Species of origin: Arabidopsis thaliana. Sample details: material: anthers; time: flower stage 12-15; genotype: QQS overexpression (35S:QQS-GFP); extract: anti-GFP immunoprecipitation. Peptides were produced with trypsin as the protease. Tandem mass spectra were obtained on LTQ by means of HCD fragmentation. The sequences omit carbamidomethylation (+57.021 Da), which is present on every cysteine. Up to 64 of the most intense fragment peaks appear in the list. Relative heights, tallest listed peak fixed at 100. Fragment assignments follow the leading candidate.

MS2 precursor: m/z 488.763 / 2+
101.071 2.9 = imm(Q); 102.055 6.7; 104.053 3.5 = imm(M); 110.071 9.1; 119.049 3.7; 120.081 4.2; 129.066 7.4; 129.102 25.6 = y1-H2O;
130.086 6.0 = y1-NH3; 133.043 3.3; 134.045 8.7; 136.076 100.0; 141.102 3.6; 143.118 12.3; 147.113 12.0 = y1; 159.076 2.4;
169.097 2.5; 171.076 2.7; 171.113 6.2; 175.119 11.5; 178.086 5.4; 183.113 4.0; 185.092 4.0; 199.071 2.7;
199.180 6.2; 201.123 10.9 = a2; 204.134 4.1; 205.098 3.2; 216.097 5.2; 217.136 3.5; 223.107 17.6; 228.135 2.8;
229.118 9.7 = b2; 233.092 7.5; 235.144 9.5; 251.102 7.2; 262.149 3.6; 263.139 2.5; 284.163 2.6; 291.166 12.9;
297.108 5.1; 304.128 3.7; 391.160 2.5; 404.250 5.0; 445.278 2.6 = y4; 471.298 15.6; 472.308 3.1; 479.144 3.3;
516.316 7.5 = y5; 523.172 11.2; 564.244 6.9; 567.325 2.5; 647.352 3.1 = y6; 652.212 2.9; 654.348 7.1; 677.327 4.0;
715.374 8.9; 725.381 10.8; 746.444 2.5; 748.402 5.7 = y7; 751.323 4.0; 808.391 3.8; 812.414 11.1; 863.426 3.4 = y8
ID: LDTMAAQVK - probable, 90%
Modifications: none
Monoisotopic mass: 975.5059 Da
Matched intensity: 19%
Bond coverage: 6 of 8
Measured neutral mass: 975.511 Da
Residues whose order the peaks leave open: A6-V8